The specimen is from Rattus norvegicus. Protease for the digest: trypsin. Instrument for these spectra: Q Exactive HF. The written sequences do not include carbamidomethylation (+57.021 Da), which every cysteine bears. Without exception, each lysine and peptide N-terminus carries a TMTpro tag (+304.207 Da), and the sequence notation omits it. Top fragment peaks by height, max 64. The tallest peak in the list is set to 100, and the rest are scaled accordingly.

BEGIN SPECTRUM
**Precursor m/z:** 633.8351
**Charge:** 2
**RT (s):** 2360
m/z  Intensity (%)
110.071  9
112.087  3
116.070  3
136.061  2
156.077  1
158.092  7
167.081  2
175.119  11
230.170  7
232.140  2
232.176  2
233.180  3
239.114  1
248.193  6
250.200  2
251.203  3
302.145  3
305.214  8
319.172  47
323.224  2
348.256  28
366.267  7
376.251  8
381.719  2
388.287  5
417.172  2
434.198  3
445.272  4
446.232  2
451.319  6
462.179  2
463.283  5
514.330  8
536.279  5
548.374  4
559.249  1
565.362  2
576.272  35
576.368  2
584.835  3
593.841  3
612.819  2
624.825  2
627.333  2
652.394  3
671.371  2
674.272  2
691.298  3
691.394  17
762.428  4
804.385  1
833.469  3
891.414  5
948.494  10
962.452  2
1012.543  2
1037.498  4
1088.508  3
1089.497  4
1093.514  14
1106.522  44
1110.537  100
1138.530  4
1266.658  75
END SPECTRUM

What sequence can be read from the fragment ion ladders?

Precursor m/z = 633.8351, charge = 2+, neutral mass = 1265.656 Da.

y fragments, read from the C-terminus, starting with one water and one proton (19.018):
y1 175.119: +156.101 = R
y2 232.140: +57.021 = G
y3 319.172: +87.032 = S
y4 434.198: +115.026 = D
y6 576.272: +142.074 = tentatively A + A
y7 691.298: +115.026 = D
y8 804.385: +113.087 = L/I
y9 891.414: +87.029 = S
Step from the last y ion to MH+: 375.25 = A with the terminal +304.21

b ions, from the N-terminus, starting at a proton (1.007):
b1 376.251: +375.244 = A with the terminal +304.21
b2 463.283: +87.032 = S
b3 576.368: +113.085 = L/I
b4 691.394: +115.026 = D
b5 762.428: +71.034 = A
b6 833.469: +71.041 = A
b7 948.494: +115.025 = D
Going from the last b ion to the whole peptide (MH+ minus water): 300.16 = a gap that this step does not resolve

The peptide assignment is ASLDAADSGR, for which the calculated mass is 1265.654 Da. Caveat: nothing in these steps tells L from I.

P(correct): 99%
Identified fragments:
1266.658: precursor
319.172: y3
576.272: y6
348.256: a1
691.394: b4
175.119: y1
948.494: b7
305.214: cleaved tag
376.251: b1
158.092: y1-NH3
891.414: y9
463.283: b2
548.374: a3
762.428: b5
445.272: b2-H2O
112.087: imm. R-NH3
302.145: y3-NH3
434.198: y4
833.469: b6
691.298: y7
417.172: y4-NH3
624.825: precursor-H2O^2+
674.272: y7-NH3
232.140: y2
576.368: b3
559.249: y6-NH3
804.385: y8